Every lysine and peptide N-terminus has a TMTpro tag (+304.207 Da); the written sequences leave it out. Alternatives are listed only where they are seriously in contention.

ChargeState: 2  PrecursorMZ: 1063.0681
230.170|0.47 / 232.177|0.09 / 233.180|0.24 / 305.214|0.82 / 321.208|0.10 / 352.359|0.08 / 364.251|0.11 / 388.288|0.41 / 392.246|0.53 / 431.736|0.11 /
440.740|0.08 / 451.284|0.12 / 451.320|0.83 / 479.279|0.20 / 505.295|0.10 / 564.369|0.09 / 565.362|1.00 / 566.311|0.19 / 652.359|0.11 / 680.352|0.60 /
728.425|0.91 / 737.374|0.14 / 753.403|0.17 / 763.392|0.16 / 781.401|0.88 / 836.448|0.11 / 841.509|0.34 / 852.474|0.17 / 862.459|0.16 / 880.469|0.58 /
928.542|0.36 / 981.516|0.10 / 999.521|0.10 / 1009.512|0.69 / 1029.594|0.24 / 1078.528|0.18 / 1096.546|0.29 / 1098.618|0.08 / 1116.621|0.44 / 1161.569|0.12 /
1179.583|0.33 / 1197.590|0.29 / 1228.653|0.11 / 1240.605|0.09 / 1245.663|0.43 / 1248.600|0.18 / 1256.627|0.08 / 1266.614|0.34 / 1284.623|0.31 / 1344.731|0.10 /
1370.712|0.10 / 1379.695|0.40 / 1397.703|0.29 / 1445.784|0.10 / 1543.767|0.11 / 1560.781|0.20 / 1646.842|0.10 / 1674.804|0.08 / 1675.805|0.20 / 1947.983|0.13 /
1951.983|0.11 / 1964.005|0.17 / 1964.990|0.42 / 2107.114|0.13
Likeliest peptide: SSSNTVESTSLYNK
Reliability: 0.99
Chemical formula: C78[13C]14H151N19[15N]4O33
Calculated mass: 2124.1196 Da
Intensity explained: 77%
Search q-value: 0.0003
From protein: Bifunctional glutamate/proline--tRNA ligase (Eprs1, Q8CGC7)
Taxon: Mus musculus
Observed mass: 2124.122 Da
Residues whose order the peaks leave open: none
Fragment annotation:
305.214,whole tag
364.251,a1
392.246,b1
451.284,a2
451.320,y1
479.279,b2
565.362,y2
566.311,b3
652.359,a4
680.352,b4
728.425,y3
753.403,a5
763.392,b5-H2O
781.401,b5
841.509,y4
852.474,a6
862.459,b6-H2O
880.469,b6
928.542,y5
981.516,a7
1009.512,b7
1029.594,y6
1078.528,b8-H2O
1096.546,b8
1098.618,y7-H2O
1116.621,y7
1179.583,b9-H2O
1197.590,b9
1245.663,y8
1256.627,a10
1266.614,b10-H2O
1284.623,b10
1344.731,y9
1379.695,b11-H2O
1397.703,b11
1445.784,y10
1560.781,b12
1646.842,y12
1674.804,b13

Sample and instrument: Sample from Mus musculus. The sample: strain: C57BL/6J; genotype: wild type; mixed in run: ages 6, 15, 24 and 30 months. Enzyme used for proteolysis: trypsin. Mass spectrometer: Orbitrap Fusion Lumos.